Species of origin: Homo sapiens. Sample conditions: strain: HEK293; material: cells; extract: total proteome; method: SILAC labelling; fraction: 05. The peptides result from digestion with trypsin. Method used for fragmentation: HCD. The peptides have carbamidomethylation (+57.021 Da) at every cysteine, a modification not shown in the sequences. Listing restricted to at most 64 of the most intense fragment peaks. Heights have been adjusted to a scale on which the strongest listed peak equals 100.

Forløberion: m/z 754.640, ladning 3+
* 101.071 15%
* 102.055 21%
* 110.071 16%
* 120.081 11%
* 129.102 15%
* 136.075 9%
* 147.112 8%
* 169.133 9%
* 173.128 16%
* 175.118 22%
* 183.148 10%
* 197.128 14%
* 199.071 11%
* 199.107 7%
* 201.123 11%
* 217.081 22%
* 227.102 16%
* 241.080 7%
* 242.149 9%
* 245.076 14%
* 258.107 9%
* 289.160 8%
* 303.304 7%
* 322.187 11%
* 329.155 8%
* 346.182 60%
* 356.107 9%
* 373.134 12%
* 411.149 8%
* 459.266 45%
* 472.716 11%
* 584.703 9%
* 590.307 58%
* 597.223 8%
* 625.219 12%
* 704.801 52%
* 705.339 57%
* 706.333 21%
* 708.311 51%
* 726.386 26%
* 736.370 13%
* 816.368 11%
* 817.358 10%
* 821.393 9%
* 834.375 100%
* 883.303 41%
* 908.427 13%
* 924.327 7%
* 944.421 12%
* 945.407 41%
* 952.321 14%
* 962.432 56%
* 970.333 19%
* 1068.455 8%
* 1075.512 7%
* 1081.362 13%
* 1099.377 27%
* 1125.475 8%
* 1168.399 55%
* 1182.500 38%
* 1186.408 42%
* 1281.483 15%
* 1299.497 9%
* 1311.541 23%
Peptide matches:
1. DEENHEESESLQEDMLGNR as its M+1 isotope: 0.90
Mods: none | Elemental formula: C88H137N27O41S | Bonds covered: 14 of 18 | From protein: Cell division cycle and apoptosis regulator protein 1 (CCAR1, Q8IX12) | Protein's organism: Homo sapiens
Fragment matches:
175.118 y(1)
289.160 y(2)
346.182 y(3)
459.266 y(4)
590.307 y(5)
705.339 y(6)
834.375 y(7)
962.432 y(8)
1075.512 y(9)
245.076 b(2)
625.219 b(5)
883.303 b(7)
970.333 b(8)
1099.377 b(9)
1186.408 b(10)
1299.497 b(11)
329.155 y(3)-NH3
816.368 y(7)-H2O
945.407 y(8)-NH3
472.716 y(8)-H2O++
356.107 b(3)-H2O
952.321 b(8)-H2O
1081.362 b(9)-H2O
1168.399 b(10)-H2O
584.703 b(10)-H2O++
1281.483 b(11)-H2O
217.081 a(2)
597.223 a(5)
173.128 internal SL-CO
201.123 internal SL
242.149 internal LQ
258.107 internal QE
373.134 internal EEN
101.071 imm. Q
102.055 imm. E
110.071 imm. H